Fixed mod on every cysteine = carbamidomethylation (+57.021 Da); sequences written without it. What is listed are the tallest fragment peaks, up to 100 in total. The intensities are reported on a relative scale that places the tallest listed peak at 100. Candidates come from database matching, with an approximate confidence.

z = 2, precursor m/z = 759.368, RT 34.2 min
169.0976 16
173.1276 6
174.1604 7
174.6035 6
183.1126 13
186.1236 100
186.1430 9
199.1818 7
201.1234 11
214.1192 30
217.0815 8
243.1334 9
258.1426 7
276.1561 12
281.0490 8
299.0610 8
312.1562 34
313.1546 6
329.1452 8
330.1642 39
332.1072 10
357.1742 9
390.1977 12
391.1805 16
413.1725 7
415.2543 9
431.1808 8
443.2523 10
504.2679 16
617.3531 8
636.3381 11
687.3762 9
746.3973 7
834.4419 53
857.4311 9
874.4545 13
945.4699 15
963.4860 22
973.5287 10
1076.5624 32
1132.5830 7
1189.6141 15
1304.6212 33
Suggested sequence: NVDSEVQEIIDEK (confidence 99%)
Elemental formula: C63H104N16O27
Share of listed intensity explained: 47%
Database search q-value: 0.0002
Measured neutral mass: 1516.721 Da
Identified fragments: a2 = 186.1236, b2 = 214.1192, internal SE = 217.0815, internal EI = 243.1334, y2-H2O = 258.1426, y2 = 276.1561, b3 = 329.1452, internal DSE = 332.1072, y3 = 391.1805, internal VDSE = 431.1808, y4 = 504.2679, y5 = 617.3531, y6 = 746.3973, y7-NH3 = 857.4311, y7 = 874.4545, y8 = 973.5287, y10 = 1189.6141, y11 = 1304.6212
Another precursor seems to contribute: ISEIIEPTFVNEK/2 at m/z 759.91, with b2 = 201.1234, b3 = 330.1642, y3 = 390.1977, b4 = 443.2523, y5 = 636.3381, y7 = 834.4419, y8 = 963.4860, y9 = 1076.5624

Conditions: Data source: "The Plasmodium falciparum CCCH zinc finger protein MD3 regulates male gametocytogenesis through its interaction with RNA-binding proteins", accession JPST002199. BioID proximity labelling in gametocytes, streptavidin enrichment of biotinylated proteins, then LC-MS/MS proteomics. Experimental condition: organism: Plasmodium falciparum. enzyme=trypsin. Which fragmentation method? HCD.